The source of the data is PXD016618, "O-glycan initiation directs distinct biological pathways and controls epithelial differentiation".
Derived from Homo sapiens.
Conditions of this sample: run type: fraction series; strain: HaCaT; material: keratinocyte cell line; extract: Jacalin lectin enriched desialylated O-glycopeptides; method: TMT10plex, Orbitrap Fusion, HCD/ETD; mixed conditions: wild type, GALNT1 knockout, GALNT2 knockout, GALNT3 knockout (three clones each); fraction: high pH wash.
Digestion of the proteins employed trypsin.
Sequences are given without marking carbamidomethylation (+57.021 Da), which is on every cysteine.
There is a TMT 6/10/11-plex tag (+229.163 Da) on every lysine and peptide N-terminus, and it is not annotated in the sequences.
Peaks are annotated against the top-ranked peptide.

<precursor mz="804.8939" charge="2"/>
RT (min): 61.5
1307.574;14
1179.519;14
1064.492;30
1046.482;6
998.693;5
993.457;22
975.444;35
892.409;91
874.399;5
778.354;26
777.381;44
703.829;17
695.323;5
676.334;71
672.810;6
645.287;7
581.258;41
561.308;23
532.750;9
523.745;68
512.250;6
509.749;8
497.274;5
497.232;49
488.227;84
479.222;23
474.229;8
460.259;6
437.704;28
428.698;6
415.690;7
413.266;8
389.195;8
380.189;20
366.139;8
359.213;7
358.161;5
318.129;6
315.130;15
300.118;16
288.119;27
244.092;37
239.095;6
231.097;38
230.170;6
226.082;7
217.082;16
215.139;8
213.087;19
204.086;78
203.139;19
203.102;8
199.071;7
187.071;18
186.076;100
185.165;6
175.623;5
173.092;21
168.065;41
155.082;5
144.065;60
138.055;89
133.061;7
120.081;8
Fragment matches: {"892.409": "b(6)", "676.334": "b(4)", "777.381": "b(5)", "975.444": "b(7)-H2O", "1064.492": "b(8)", "288.119": "internal-DTA", "561.308": "b(3)", "993.457": "b(7)", "203.139": "y(2)", "300.118": "internal-TTD-H2O", "315.130": "internal-ADQ", "1179.519": "b(9)", "1307.574": "b(10)", "359.213": "b(1)", "1046.482": "b(8)-H2O", "230.170": "intact tag", "460.259": "b(2)", "318.129": "internal-TTD", "874.399": "b(6)-H2O"}
Suggested sequence: ETTDTDTADQVIA [high, 99%]
Chemical formula: C63[13C]4H110N15[15N]O29
Error: +0.2 ppm
Share of listed intensity explained: 31%
Backbone bonds with an ion: 11 of 12
Source protein: Alpha-actinin-4 (ACTN4, O43707)
Protein positions: 838-850
Measured neutral mass: 1607.773 Da
Order taken from the database: I12-A13